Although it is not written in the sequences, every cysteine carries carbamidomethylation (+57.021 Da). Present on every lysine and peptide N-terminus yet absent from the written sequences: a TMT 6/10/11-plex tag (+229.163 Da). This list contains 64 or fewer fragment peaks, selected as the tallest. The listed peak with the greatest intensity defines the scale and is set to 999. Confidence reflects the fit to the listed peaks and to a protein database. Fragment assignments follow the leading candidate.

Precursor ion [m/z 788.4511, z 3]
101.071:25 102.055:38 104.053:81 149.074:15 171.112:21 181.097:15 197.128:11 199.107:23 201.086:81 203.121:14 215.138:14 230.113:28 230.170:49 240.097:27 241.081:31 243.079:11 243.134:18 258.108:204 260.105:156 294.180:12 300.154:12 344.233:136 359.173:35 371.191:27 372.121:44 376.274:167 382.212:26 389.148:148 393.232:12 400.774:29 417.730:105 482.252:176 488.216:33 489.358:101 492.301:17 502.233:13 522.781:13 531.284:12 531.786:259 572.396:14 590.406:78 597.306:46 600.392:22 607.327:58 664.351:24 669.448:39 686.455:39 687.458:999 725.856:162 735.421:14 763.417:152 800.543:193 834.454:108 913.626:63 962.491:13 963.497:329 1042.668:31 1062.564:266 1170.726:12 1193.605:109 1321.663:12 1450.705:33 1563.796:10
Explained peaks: 376.274 [y1 +K]; 489.358 [y2 +L]; 590.406 [y3 +T]; 687.458 [y4 +P]; 344.233 [y4²⁺]; 800.543 [y5 +L]; 400.774 [y5²⁺]; 913.626 [y6 +I]; 1042.668 [y7 +E]; 1170.726 [y8 +Q]; 393.232 [b1 +Y]; 492.301 [b2 +V]; 607.327 [b3 +D]; 664.351 [b4 +G]; 763.417 [b5 +V]; 834.454 [b6 +A]; 963.497 [b7 +E]; 1062.564 [b8 +V]; 1193.605 [b9 +M]; 1321.663 [b10 +Q]; 1450.705 [b11 +E]; 1563.796 [b12 +I]; 572.396 [y3-H2O]; 669.448 [y4-H2O]; 735.421 [a5]; 171.112 [int(VA)]; 181.097 [int(PT-H2O)]; 197.128 [int(TL-H2O)]; 199.107 [int(PT)]; 201.086 [int(AE)]; 215.138 [int(TL)]; 230.113 [int(QE-CO)]; 240.097 [int(QE-H2O)]; 243.134 [int(EI)]; 258.108 [int(QE)]; 260.105 [int(MQ)]; 300.154 [int(VAE)]; 359.173 [int(VMQ)]; 371.191 [int(QEI)]; 389.148 [int(MQE)]; 488.216 [int(EVMQ)]; 502.233 [int(MQEI)]; 101.071 [imm(Q)]; 102.055 [imm(E)]; 104.053 [imm(M)]; 230.170 [intact tag]
Leading candidate: YVDGVAEVMQEILPTLK - very strong
Mods: only the fixed ones
Elemental formula: C102[13C]8H181N21[15N]2O31S
Monoisotopic mass: 2362.3224 Da
Intensity explained: 80%
Bonds covered: 16 of 16
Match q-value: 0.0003
Protein: Tripartite tricarboxylate transporter substrate binding protein (DQK91_02585, A0A6P1ZQS4)
Location: 299-315
Neutral mass: 2362.331 Da
Residues the ladder does not order: none

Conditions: The sample material stems from Oceanidesulfovibrio marinus. Recorded for this sample: run type: fraction series; strain: CS1; material: cells. The proteins underwent trypsin digestion. The instrument in this experiment was Q Exactive Plus; ions were fragmented by HCD.